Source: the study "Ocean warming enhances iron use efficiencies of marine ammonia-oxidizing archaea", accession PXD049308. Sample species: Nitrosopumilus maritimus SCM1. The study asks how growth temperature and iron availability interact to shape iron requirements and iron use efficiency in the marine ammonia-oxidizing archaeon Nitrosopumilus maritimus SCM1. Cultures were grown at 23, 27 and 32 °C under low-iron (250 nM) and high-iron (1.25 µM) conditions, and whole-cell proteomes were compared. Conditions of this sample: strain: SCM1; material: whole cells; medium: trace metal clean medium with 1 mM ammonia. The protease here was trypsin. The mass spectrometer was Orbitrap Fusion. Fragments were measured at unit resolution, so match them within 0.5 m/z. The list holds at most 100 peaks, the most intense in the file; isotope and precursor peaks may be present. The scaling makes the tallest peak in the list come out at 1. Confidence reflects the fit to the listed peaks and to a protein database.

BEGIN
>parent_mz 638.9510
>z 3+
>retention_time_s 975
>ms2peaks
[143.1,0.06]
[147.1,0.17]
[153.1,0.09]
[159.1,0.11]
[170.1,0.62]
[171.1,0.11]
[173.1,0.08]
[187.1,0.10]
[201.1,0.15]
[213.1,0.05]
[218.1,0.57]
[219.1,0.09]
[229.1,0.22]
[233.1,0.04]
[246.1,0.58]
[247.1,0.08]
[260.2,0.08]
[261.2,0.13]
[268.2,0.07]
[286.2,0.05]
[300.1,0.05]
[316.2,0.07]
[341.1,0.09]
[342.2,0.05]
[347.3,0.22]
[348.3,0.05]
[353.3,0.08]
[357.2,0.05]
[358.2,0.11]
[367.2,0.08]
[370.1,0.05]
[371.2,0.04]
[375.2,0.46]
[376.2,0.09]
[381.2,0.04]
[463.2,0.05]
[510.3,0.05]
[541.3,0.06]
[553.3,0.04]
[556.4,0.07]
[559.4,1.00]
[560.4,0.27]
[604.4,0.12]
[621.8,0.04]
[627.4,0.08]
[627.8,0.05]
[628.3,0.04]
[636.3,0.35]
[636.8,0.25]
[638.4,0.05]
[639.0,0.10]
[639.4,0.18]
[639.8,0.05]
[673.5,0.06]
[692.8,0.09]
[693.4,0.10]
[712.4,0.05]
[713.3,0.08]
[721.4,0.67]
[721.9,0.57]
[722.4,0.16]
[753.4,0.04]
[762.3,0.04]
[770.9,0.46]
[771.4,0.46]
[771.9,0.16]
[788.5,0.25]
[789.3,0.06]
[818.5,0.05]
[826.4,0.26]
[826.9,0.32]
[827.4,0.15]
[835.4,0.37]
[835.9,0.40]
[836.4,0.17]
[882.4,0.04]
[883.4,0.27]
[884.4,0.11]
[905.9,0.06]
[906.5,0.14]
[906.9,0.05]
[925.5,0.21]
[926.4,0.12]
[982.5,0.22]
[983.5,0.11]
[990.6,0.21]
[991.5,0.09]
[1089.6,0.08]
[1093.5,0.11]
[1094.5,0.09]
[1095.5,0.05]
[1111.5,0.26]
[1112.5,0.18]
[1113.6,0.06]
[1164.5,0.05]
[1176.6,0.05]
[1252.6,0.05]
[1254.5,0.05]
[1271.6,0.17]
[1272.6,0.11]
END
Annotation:
m/z 147.1: y1 +K
m/z 260.2: y2 +I
m/z 347.3: y3 +S
m/z 559.4: y5 +PD
m/z 788.5: y8 +GGD
m/z 925.5: y9 +H
m/z 463.2: y9(2+)
m/z 1111.5: y11 +GE
m/z 556.4: y11(2+)
m/z 1271.6: y12 +C[Carbamidomethyl]
m/z 636.3: y12(2+)
m/z 692.8: y13(2+) +I
m/z 721.4: y14(2+) +G
m/z 770.9: y15(2+) +V
m/z 835.4: y16(2+) +E
m/z 246.1: b2 +NM
m/z 375.2: b3 +E
m/z 990.6: b9
m/z 541.3: y5-18
m/z 1093.5: y11-18
m/z 1254.5: y12-17
m/z 712.4: y14-18(2+)
m/z 826.4: y16-18(2+)
m/z 229.1: b2-17
m/z 357.2: b3-18
m/z 358.2: b3-17
m/z 218.1: a2
m/z 627.4: b6-17 or y12-18(2+)
m/z 376.2: b3 M+1
m/z 560.4: y5 M+1
m/z 789.3: y8 M+1
m/z 926.4: y9 M+1
m/z 991.5: b9 M+1
m/z 1094.5: y11-18 M+1
m/z 1112.5: y11 M+1
m/z 1272.6: y12 M+1
Candidate sequences: {"NMEVGIC[Carbamidomethyl]GEHGGDPDSIK": "99%"}
Calculated mass: 1913.8248 Da
Error: +3.3 ppm
Bonds covered: 12 of 17
Order not shown by the fragments: N1-M2, G8-E9, G11-D13, P14-D15